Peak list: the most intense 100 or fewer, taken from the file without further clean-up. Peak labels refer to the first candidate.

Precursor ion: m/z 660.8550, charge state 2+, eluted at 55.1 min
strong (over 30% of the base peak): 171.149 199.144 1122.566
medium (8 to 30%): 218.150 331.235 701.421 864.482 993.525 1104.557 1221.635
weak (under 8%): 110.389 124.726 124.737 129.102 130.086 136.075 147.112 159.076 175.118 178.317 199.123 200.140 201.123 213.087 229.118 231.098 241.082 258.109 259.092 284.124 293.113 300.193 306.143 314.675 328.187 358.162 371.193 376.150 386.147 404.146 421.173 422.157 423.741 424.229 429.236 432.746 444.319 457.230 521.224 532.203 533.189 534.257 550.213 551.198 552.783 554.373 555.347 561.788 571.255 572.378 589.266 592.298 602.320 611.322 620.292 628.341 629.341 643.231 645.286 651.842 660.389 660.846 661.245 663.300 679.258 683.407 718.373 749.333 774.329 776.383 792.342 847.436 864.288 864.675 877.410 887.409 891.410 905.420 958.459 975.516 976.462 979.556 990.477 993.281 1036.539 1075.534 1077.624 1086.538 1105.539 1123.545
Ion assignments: y1 +K (147.112), y2 +A (218.150), y3 +L (331.235), y4 +I (444.319), y5 +Q (572.378), y6 +E (701.421), y7 +Y (864.482), y7^2 (432.746), y8 +E (993.525), y9 +E (1122.566), y9^2 (561.788), y10 +V (1221.635), y10^2 (611.322), b2 +VV (199.144), b3 +E (328.187), b4 +E (457.230), b5 +Y (620.292), b6 +E (749.333), b8 +QI (990.477), y1-18 (129.102), y1-17 (130.086), y2-18 (200.140), y2-17 (201.123), y5-17 (555.347), y6-18 (683.407), y7-18^2 (423.741), y7-17^2 (424.229), y8-18 (975.516), y9-18 (1104.557), y9-17 (1105.539), y9-18^2 (552.783), y10-18^2 (602.320), b9-17 (1086.538), a2 (171.149), a3 (300.193), a4 (429.236), a5 (592.298), internal-VE (229.118), internal-EE-28 (231.098), internal-EE-18 (241.082), internal-EQ (258.109), internal-EE (259.092), internal-EY (293.113), internal-VEE (358.162), internal-EQI (371.193), internal-EEY-18 (404.146), internal-YEQ (421.173), internal-EEY (422.157), internal-VEEY (521.224), internal-YEQI (534.257), internal-EYEQ (550.213), internal-EEYE (551.198), imm Y (136.075)
Best candidate: VVEEYEQILAK, probability 99%
PTMs: none; Chemical formula: C60H97N13O20; Monoisotopic mass: 1319.6973 Da; Precursor mass error: -1.4 ppm; Share of listed intensity explained: 87%; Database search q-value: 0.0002; Neutral mass: 1319.695 Da; Order not fixed by the main ion series: none

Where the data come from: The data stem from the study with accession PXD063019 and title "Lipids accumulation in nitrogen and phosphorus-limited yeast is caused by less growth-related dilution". Species listed for the study: Yarrowia lipolytica and Rhodotorula toruloides. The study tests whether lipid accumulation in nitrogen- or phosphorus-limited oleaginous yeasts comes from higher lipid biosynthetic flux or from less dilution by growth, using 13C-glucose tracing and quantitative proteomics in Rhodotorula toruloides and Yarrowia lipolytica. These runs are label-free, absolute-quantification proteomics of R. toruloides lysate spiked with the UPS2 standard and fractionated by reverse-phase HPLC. Sample conditions: strain: IFO0880; material: cells; method: label-free data-dependent acquisition, Orbitrap Fusion Lumos. For digestion, trypsin was used. Fragmentation | HCD.